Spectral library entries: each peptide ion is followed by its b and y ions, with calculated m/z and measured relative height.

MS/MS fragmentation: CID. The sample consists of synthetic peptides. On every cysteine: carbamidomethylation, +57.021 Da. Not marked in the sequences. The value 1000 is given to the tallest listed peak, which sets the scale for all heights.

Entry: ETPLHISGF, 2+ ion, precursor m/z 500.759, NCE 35
166.086 283 (y1)
223.108 438 (y2)
231.098 106 (b2)
310.140 219 (y3)
328.150 5 (b3)
346.192 5 (b6 2+)
385.713 1000 (y7 2+)
389.708 1 (b7 2+)
418.219 131 (b8 2+)
423.224 169 (y4)
436.237 25 (y8 2+)
441.234 26 (b4)
560.283 223 (y5)
578.293 16 (b5)
673.367 261 (y6)
691.377 34 (b6)
770.420 441 (y7)
778.409 32 (b7)
835.431 73 (b8)
871.467 2 (y8)

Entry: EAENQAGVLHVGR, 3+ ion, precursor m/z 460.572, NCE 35
166.108 1 (y3 2+)
175.119 3 (y1)
201.087 10 (b2)
232.140 11 (y2)
234.638 29 (y4 2+)
291.180 126 (y5 2+)
330.130 3 (b3)
331.209 19 (y3)
340.714 110 (y6 2+)
369.224 669 (y7 2+)
404.743 1000 (y8 2+)
468.772 152 (y9 2+)
525.794 270 (y10 2+)
572.231 2 (b5)
581.352 81 (y5)
590.315 132 (y11 2+)
603.299 1 (b12 2+)
643.268 1 (b6)
680.420 1 (y6)
700.290 1 (b7)
737.442 7 (y7)
799.358 1 (b8)
808.479 2 (y8)
912.442 1 (b9)
1049.501 1 (b10)

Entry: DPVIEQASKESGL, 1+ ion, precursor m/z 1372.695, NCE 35
405.198 1 (y4)
425.239 14 (b4)
533.293 30 (y5)
554.282 32 (b5)
620.325 60 (y6)
682.341 68 (b6)
691.362 56 (y7)
753.378 216 (b7)
819.421 32 (y8)
840.410 135 (b8)
948.463 71 (y9)
968.505 66 (b9)
1061.547 127 (y10)
1097.547 327 (b10)
1160.616 53 (y11)
1184.579 191 (b11)
1241.601 99 (b12)
1257.668 1000 (y12)

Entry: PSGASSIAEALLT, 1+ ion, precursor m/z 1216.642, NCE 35
346.234 1 (y3)
400.183 41 (b5)
417.271 3 (y4)
487.215 9 (b6)
546.313 10 (y5)
600.299 65 (b7)
617.350 7 (y6)
671.336 78 (b8)
730.435 3 (y7)
800.378 191 (b9)
817.467 12 (y8)
871.416 302 (b10)
904.499 1 (y9)
975.536 3 (y10)
984.500 755 (b11)
1032.557 4 (y11)
1097.584 1000 (b12)
1119.589 2 (y12)

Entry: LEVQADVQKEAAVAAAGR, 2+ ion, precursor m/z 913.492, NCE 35
303.178 37 (y3)
342.202 58 (b3)
374.215 90 (y4)
408.222 16 (y9 2+)
445.252 251 (y5)
470.261 74 (b4)
472.270 36 (y10 2+)
506.277 9 (b9 2+)
536.299 38 (y11 2+)
541.298 53 (b5)
544.320 138 (y6)
570.798 15 (b10 2+)
585.833 44 (y12 2+)
606.317 11 (b11 2+)
615.357 237 (y7)
643.347 91 (y13 2+)
656.325 182 (b6)
678.865 168 (y14 2+)
686.394 405 (y8)
691.370 214 (b13 2+)
742.894 218 (y15 2+)
755.393 138 (b7)
762.407 57 (b15 2+)
792.429 1000 (y16 2+)
815.437 697 (y9)
826.436 38 (b17 2+)
856.950 116 (y17 2+)
883.452 126 (b8)
943.532 545 (y10)
1011.547 39 (b9)
1071.591 642 (y11)
1140.589 128 (b10)
1170.659 490 (y12)
1211.627 104 (b11)
1282.664 61 (b12)
1285.686 445 (y13)
1356.723 403 (y14)
1381.732 239 (b13)
1452.769 65 (b14)
1484.782 59 (y15)
1523.806 68 (b15)
1583.850 15 (y16)
1594.844 18 (b16)
1651.865 34 (b17)

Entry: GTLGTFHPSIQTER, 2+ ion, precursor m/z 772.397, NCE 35
272.160 198 (b3)
304.162 13 (y2)
329.182 14 (b4)
405.209 18 (y3)
406.208 8 (b8 2+)
415.722 24 (y7 2+)
430.230 10 (b5)
484.251 55 (y8 2+)
506.267 2 (b10 2+)
533.268 44 (y4)
557.786 16 (y9 2+)
570.296 13 (b11 2+)
577.298 29 (b6)
608.309 48 (y10 2+)
636.820 133 (y11 2+)
646.352 30 (y5)
685.341 48 (b13 2+)
693.362 102 (y12 2+)
714.357 399 (b7)
733.384 97 (y6)
743.886 137 (y13 2+)
811.410 17 (b8)
830.437 1000 (y7)
898.442 22 (b9)
967.496 326 (y8)
1011.526 39 (b10)
1114.564 106 (y9)
1139.584 35 (b11)
1215.612 39 (y10)
1240.632 14 (b12)
1272.633 92 (y11)
1369.675 63 (b13)
1486.765 2 (y13)

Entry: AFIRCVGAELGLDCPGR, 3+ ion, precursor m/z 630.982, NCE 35
219.113 13 (b2)
232.140 11 (y2)
245.116 27 (y4 2+)
302.629 15 (y5 2+)
329.193 241 (y3)
332.197 14 (b3)
359.171 74 (y6 2+)
374.202 15 (b6 2+)
387.682 73 (y7 2+)
402.713 8 (b7 2+)
438.231 47 (b8 2+)
444.224 143 (y8 2+)
488.298 31 (b4)
489.224 357 (y4)
502.753 412 (b9 2+)
508.745 135 (y9 2+)
544.264 54 (y10 2+)
559.295 1000 (b10 2+)
572.774 42 (y11 2+)
587.805 539 (b11 2+)
604.251 679 (y5)
622.309 785 (y12 2+)
644.348 338 (b12 2+)
648.329 6 (b5)
701.861 516 (b13 2+)
702.324 516 (y13 2+)
717.335 254 (y6)
747.397 89 (b6)
774.356 829 (y7)
781.876 444 (b14 2+)
804.419 47 (b7)
830.403 21 (b15 2+)
836.917 28 (y15 2+)
858.913 23 (b16 2+)
875.456 94 (b8)
887.440 106 (y8)
910.451 3 (y16 2+)
1004.498 163 (b9)
1016.483 20 (y9)
1087.520 8 (y10)
1117.582 49 (b10)
1144.542 11 (y11)
1174.604 45 (b11)
1287.688 2 (b12)
1402.715 4 (b13)
1403.641 6 (y13)

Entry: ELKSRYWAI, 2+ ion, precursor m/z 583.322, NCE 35
203.139 52 (y2)
243.134 66 (b2)
371.229 79 (b3)
389.216 51 (b6 2+)
389.218 51 (y3)
458.261 26 (b4)
462.259 521 (y7 2+)
482.256 83 (b7 2+)
517.775 1000 (b8 2+)
518.801 712 (y8 2+)
552.282 247 (y4)
614.362 19 (b5)
708.383 111 (y5)
777.425 73 (b6)
795.415 313 (y6)
923.510 102 (y7)
963.505 29 (b7)
1034.542 71 (b8)
1036.594 37 (y8)

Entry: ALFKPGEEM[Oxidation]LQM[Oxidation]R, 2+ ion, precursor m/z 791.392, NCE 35
322.154 13 (y2)
332.197 72 (b3)
372.208 5 (b7 2+)
420.191 4 (y6 2+)
436.729 3 (b8 2+)
450.213 10 (y3)
460.292 34 (b4)
510.247 4 (b9 2+)
513.223 4 (y8 2+)
557.345 28 (b5)
561.750 97 (y9 2+)
563.297 25 (y4)
614.366 10 (b6)
625.797 176 (y10 2+)
630.818 6 (b11 2+)
699.331 142 (y11 2+)
704.336 15 (b12 2+)
710.332 39 (y5)
743.409 31 (b7)
839.375 37 (y6)
872.451 38 (b8)
968.418 7 (y7)
1019.487 12 (b9)
1025.439 33 (y8)
1122.492 1000 (y9)
1132.571 5 (b10)
1250.587 27 (y10)
1260.629 20 (b11)
1397.655 13 (y11)
1407.665 12 (b12)

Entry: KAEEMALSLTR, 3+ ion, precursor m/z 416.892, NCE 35
165.095 1 (b3 2+)
175.119 73 (y1)
195.129 25 (y3 2+)
200.139 5 (b2)
229.616 63 (b4 2+)
238.645 217 (y4 2+)
276.167 310 (y2)
295.136 451 (b5 2+)
295.187 451 (y5 2+)
329.182 23 (b3)
330.655 393 (b6 2+)
330.706 393 (y6 2+)
387.197 801 (b7 2+)
389.251 357 (y3)
396.226 45 (y7 2+)
430.713 427 (b8 2+)
458.225 185 (b4)
460.747 10 (y8 2+)
476.283 1000 (y4)
487.255 259 (b9 2+)
525.268 15 (y9 2+)
537.779 101 (b10 2+)
589.265 410 (b5)
589.367 410 (y5)
660.302 806 (b6)
660.404 806 (y6)
773.386 164 (b7)
791.444 1 (y7)
860.418 26 (b8)
920.487 2 (y8)
973.502 3 (b9)

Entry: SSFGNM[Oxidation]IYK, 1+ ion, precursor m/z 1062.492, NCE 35
310.176 47 (y2)
322.140 11 (b3)
379.161 27 (b4)
423.260 278 (y3)
493.204 126 (b5)
570.296 278 (y4)
640.240 222 (b6)
684.339 145 (y5)
741.360 445 (y6)
753.324 419 (b7)
888.428 1000 (y7)
916.387 355 (b8)
975.460 101 (y8)

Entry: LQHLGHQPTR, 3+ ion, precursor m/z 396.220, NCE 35
175.119 23 (y1)
187.113 11 (y3 2+)
190.108 1 (b3 2+)
242.150 203 (b2)
251.143 47 (y4 2+)
275.161 1 (b5 2+)
276.167 6 (y2)
319.672 31 (y5 2+)
343.690 83 (b6 2+)
348.183 80 (y6 2+)
373.219 235 (y3)
379.209 107 (b3)
404.725 75 (y7 2+)
407.720 174 (b7 2+)
456.246 16 (b8 2+)
473.254 1000 (y8 2+)
492.293 24 (b4)
501.278 76 (y4)
506.770 4 (b9 2+)
537.284 56 (y9 2+)
549.314 8 (b5)
638.337 7 (y5)
686.373 49 (b6)
695.358 44 (y6)
808.442 7 (y7)
814.432 5 (b7)
911.485 1 (b8)

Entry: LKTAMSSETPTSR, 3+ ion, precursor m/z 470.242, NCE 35
172.121 2 (b3 2+)
175.119 16 (y1)
182.103 1 (y3 2+)
230.629 399 (y4 2+)
242.186 139 (b2)
262.151 31 (y2)
273.159 13 (b5 2+)
281.153 165 (y5 2+)
316.675 4 (b6 2+)
343.234 19 (b3)
345.674 28 (y6 2+)
360.191 26 (b7 2+)
363.199 94 (y3)
389.190 46 (y7 2+)
414.271 45 (b4)
424.713 304 (b8 2+)
432.707 120 (y8 2+)
460.251 1000 (y4)
475.237 7 (b9 2+)
498.227 36 (y9 2+)
523.763 6 (b10 2+)
533.745 7 (y10 2+)
545.312 123 (b5)
561.299 287 (y5)
574.287 11 (b11 2+)
584.269 161 (y11 2+)
632.344 74 (b6)
648.317 21 (y12 2+)
690.342 61 (y6)
719.376 39 (b7)
777.374 18 (y7)
848.418 92 (b8)
864.406 10 (y8)
949.466 120 (b9)
1046.519 1 (b10)